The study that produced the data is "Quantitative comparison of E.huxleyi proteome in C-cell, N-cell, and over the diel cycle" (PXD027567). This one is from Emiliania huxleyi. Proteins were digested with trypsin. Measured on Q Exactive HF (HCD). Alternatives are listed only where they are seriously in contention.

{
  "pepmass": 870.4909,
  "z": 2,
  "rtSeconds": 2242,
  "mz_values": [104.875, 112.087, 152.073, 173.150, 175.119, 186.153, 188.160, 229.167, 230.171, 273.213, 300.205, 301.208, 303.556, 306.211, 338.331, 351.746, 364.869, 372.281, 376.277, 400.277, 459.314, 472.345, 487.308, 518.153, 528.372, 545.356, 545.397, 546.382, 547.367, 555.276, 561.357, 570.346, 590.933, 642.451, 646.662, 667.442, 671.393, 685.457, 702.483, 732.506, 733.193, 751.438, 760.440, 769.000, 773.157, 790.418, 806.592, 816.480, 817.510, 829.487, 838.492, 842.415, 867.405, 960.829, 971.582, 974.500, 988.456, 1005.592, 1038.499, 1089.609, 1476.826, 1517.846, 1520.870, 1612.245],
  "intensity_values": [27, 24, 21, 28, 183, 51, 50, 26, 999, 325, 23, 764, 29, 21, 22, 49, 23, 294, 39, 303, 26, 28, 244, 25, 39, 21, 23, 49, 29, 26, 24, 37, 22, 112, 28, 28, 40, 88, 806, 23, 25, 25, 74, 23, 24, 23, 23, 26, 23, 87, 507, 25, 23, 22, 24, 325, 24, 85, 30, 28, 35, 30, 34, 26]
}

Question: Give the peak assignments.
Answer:
y1: 175.119
y4: 702.483
y5: 817.510
y7: 1005.592
b1: 301.208
b2: 400.277
b3: 487.308
b8: 1038.499
y4-NH3: 685.457
y8-NH3: 1089.609
b4-CH4SO: 570.346
b5-CH4SO: 671.393
b8-CH4SO: 974.500
a1: 273.213
a2: 372.281
a3: 459.314
prec-CH4SO++: 838.492
int. GLK(tmt): 528.372
imm. R-NH3: 112.087
cleaved tag: 230.171

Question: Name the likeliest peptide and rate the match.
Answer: (tmt)-AVSM(ox)TSTDGLK(tmt)R
Confidence in the match: 0.99
Close rivals: none

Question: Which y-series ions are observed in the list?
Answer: y1, y4, y5 and y7.